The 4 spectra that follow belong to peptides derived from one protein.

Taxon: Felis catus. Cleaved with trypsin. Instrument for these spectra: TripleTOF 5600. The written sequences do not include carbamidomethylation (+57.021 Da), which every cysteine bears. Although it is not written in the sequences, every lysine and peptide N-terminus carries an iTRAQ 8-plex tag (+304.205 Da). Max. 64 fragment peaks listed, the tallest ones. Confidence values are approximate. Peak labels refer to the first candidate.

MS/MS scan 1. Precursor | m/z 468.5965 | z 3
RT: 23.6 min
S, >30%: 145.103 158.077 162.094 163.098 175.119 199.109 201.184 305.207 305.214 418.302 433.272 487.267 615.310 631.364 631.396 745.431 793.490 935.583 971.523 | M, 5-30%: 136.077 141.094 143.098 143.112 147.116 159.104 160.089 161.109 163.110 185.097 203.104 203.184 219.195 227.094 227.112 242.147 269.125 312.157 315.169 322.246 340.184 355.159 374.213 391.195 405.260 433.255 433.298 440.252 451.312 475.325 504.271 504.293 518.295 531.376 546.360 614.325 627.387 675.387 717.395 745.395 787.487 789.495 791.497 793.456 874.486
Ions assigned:
- y1 +R, 175.12
- y3 +SE, 391.20
- y4 +I, 504.27
- y6 +LQ, 745.43
- y8 +PE, 971.52
- b1 +Q, 433.27
- y5-H2O, 614.33
- y5-NH3, 615.31
- a3, 631.36
- intact tag, 305.21
Hits:
  QPELQISER - 95%

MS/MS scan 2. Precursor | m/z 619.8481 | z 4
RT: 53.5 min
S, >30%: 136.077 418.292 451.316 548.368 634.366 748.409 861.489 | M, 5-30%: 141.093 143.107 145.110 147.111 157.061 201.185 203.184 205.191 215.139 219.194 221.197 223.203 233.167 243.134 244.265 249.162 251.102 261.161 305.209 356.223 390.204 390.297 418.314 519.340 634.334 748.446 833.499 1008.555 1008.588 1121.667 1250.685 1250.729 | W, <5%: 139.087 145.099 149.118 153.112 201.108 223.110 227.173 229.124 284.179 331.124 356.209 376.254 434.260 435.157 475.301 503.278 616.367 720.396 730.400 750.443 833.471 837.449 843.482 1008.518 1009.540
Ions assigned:
- y1 +K, 451.32
- y2 +P, 548.37
- y5 +SSD, 837.45
- b1 +L, 418.29
- b2 +T, 519.34
- b3 +D, 634.37
- b4 +N, 748.41
- b5 +I, 861.49
- b6 +F, 1008.56
- b8 +LE, 1250.69
- b3-H2O, 616.37
- b4-H2O, 730.40
- b5-H2O, 843.48
- a1, 390.30
- a5, 833.50
- int LE-CO, 215.14
- int IL, 227.17
- int LE, 243.13
- int YS, 251.10
- int TDN, 331.12
- immonium Y, 136.08
- intact tag, 305.21
Hits:
  LTDNIFLEILYSSDPK - 99%

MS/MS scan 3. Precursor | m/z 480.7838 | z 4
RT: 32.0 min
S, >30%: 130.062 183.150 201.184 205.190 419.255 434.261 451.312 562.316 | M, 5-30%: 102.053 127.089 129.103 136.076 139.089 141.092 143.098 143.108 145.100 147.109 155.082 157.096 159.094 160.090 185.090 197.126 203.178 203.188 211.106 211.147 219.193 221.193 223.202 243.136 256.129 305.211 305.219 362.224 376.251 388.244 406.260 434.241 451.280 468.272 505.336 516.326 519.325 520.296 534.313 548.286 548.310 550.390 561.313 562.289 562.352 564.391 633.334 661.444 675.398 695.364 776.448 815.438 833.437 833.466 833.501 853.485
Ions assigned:
- y1 +K, 451.31
- y2 +I, 564.39
- y3 +P, 661.44
- b1 +E, 434.26
- b2 +Q, 562.32
- b3 +I, 675.40
- b4 +T, 776.45
- b5 +G, 833.47
- a1, 406.26
- a2, 534.31
- int TGP, 256.13
- intact tag, 305.21
Hits:
  EQITGPLESPIK - 99%

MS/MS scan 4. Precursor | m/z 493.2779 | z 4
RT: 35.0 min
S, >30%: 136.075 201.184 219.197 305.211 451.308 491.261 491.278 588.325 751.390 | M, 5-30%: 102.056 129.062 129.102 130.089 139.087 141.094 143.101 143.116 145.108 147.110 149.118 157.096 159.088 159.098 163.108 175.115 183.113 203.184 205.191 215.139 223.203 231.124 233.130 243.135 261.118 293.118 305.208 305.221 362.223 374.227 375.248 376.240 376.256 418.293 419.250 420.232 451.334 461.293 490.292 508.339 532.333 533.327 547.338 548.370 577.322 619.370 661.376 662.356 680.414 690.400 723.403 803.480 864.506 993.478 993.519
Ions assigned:
- y2 +GK, 508.34
- y6, 864.51
- b1 +A, 376.26
- b2 +D, 491.28
- b3 +P, 588.33
- b4 +Y, 751.39
- b6 +IE, 993.52
- y3-H2O, 619.37
- y4-H2O, 690.40
- immonium E, 102.06
- immonium Y, 136.08
- intact tag, 305.21
Hits:
  ADPYIEIVGAEGK - 99%

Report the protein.
Deoxynucleoside triphosphate triphosphohydrolase SAMHD1 (SAMHD1, A0ABI8AJ15).

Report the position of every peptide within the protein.
QPELQISER (186-194), EQITGPLESPIK (270-281), ADPYIEIVGAEGK (393-405), LTDNIFLEILYSSDPK (422-437).

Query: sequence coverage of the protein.
8%, that is 50 of 634 residues.